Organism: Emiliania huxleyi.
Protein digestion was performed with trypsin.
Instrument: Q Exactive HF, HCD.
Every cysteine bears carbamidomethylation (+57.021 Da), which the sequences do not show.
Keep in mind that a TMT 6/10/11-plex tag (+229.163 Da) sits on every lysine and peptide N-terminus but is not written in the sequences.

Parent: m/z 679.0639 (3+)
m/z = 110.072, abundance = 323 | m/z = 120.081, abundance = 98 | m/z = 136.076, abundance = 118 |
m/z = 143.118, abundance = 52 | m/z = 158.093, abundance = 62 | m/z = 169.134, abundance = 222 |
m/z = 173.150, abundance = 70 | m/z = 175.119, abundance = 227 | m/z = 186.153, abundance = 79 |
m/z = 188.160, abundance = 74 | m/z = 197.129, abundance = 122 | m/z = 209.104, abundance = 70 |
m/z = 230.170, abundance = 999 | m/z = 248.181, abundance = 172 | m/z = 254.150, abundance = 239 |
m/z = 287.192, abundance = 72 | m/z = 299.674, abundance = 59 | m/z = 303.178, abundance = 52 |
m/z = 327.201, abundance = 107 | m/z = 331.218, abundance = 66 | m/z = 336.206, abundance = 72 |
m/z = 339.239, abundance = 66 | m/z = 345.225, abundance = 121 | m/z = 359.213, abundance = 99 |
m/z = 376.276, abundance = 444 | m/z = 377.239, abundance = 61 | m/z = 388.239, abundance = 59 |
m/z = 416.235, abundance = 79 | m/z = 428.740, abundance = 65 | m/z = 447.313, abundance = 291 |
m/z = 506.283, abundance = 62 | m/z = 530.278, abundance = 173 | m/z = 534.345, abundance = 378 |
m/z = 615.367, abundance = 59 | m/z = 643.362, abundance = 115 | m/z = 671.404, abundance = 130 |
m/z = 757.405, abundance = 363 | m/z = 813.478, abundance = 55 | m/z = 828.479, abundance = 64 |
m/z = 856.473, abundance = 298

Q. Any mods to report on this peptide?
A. No reportable modification.

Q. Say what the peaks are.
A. y1 +K 376.276 | y2 +A 447.313 | y3 +S 534.345 | y4 +H 671.404 | y4++ 336.206 | y6 +AA 813.478 | b1 +E 359.213 | b3 +NG 530.278 | b4 +I 643.362 | b5 +N 757.405 | b6 +V 856.473 | y4-H2O++ 327.201 | a1 331.218 | a4 615.367 | a6 828.479 | internal-VP-CO 169.134 | internal-VP 197.129 | internal-AH 209.104 | internal-PVG 254.150 | imm H 110.072 | whole tag 230.170

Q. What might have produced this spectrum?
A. ENGINVPVGIAAHSAK (0.99)

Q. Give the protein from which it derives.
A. Succinate--CoA ligase [ADP-forming] subunit beta, mitochondrial (EMIHUDRAFT_436533, R1C2C0), residues 36 to 51; number of other genes with the same peptide: 1.

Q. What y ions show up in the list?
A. y1, y2, y3, y4 and y6.